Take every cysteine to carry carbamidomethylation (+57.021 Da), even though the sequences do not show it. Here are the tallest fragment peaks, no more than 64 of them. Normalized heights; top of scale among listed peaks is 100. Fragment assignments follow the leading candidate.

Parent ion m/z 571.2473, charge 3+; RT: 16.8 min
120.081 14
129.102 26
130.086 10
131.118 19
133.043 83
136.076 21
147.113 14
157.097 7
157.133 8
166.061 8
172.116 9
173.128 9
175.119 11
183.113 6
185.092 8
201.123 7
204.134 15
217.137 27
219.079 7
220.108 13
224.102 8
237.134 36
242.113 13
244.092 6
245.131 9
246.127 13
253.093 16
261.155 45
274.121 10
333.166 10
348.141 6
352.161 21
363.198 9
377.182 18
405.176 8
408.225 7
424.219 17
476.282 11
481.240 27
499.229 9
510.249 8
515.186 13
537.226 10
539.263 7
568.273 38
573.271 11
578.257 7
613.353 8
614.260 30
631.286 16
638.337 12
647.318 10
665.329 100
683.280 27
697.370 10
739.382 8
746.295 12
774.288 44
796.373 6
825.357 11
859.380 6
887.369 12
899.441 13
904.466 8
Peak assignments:
ion	m/z
y1	147.113
y2	204.134
y3	261.155
y4	424.219
y5	481.240
y6	568.273
y7	665.329
y7^2+	333.166
y8	825.357
b2	237.134
b3	352.161
b4	499.229
b5	614.260
b6	774.288
b7	887.369
y1-18	129.102
y1-17	130.086
y7-18	647.318
a6	746.295
a7	859.380
PS-28 internal	157.097
PS internal	185.092
PSG-18 internal	224.102
PSG internal	242.113
CL-28 internal	246.127
HD internal	253.093
CL internal	274.121
PSGY internal	405.176
HDFD internal	515.186
imm F	120.081
imm C(cam)	133.043
imm Y	136.076
Rank 1: VHDFDCLCPSGYGGK
Est. probability: 0.99
Lower-ranked matches: none found
Modified residues: only the fixed ones | Monoisotopic mass: 1710.7130 Da | Share of listed intensity explained: 68% | Observed mass: 1710.720 Da

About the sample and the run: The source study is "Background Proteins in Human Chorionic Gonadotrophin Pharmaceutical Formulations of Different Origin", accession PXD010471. The analysed material came from Homo sapiens. Protein cleavage by trypsin. Spectra were recorded on Q Exactive using HCD fragmentation.